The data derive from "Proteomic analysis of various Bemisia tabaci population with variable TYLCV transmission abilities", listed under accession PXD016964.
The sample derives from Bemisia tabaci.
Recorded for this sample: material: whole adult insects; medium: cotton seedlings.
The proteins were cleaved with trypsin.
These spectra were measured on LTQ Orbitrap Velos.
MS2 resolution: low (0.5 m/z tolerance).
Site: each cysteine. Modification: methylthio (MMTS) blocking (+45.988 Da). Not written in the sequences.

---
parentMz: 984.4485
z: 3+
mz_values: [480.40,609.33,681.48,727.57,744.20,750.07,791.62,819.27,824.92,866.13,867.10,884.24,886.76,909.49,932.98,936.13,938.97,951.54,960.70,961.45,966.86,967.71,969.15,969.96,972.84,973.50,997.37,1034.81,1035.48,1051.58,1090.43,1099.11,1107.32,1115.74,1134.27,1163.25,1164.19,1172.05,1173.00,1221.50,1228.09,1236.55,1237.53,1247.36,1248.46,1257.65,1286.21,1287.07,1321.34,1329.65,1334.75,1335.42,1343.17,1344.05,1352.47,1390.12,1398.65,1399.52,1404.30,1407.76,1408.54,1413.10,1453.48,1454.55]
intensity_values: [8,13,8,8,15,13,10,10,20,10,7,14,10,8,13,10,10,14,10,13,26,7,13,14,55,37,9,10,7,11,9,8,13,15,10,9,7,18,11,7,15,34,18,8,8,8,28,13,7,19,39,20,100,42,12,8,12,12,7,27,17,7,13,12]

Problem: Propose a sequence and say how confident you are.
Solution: HENGSTEEIHLNHTMNEQQIEWFK - 99%

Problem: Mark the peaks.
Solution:
ion	m/z
y(3)	480.40
y(4)	609.33
b(12)++	681.48
b(19)+++	744.20
b(13)++	750.07
b(21)+++	824.92
b(15)++	866.13
b(8)	884.24
y(14)++	909.49
y(23)+++	938.97
y(7)-NH3	961.45
b(9)	997.37
y(16)++	1034.81
b(18)++	1051.58
y(17)++	1099.11
b(19)++	1115.74
b(20)++	1172.05
y(9)	1221.50
b(21)++	1236.55
b(11)	1247.36
y(20)++	1257.65
y(21)++	1286.21
b(22)++	1329.65
y(22)++	1343.17
y(10)	1352.47
y(23)++	1407.76
y(11)	1453.48
y(11) iso1	1454.55